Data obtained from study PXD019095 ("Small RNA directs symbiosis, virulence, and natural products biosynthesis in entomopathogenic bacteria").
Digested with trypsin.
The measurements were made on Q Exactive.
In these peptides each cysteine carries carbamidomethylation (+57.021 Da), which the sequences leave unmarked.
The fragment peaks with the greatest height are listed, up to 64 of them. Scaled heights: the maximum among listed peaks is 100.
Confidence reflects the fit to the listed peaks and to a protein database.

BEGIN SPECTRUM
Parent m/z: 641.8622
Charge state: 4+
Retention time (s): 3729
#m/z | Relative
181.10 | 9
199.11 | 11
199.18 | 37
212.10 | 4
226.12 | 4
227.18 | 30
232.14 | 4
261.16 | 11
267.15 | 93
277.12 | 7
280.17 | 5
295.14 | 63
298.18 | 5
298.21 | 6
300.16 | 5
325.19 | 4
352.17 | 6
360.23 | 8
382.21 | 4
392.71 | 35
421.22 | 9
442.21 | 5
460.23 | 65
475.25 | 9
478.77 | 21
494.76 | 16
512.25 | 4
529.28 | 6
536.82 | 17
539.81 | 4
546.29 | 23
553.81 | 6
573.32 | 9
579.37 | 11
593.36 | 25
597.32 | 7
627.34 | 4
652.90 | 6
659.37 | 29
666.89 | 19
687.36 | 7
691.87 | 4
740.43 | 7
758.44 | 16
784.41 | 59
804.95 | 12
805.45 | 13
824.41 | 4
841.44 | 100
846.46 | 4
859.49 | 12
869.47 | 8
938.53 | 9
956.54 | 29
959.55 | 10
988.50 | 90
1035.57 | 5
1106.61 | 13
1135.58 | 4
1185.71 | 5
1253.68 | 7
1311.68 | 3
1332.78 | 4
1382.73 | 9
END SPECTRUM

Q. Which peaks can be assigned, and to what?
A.
y2 +NK 261.16
y3 +V 360.23
y4 +D 475.25
y5 +A 546.29
y6 +L 659.37
y7 +V 758.44
y8 +T 859.49
y9 +P 956.54
y9++ 478.77
b2 +IL 227.18
b3 +A 298.21
b12++ 536.82
b13 +L 1185.71
b13++ 593.36
b14 +F 1332.78
b14++ 666.89
b15++ +F 740.43
b16++ +E 804.95
y9-H2O 938.53
a2 199.18
int(PTV-H2O) 280.17
int(PTV) 298.18
int(LAD) 300.16
int(PTVLAD) 597.32
b16++ isotope 805.45

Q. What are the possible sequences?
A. ILAGGKPHALGGLFFEPTVLADVNK
Confidence in the match: 0.99
Probably mixed in: FFFGPNLPMGR, charge 2, m/z 641.82; its peaks: y2 232.14, b2 295.14, b3 442.21, y4 460.23, y5 573.32, y6 687.36, y7 784.41, y8 841.44, y9 988.50, y10 1135.58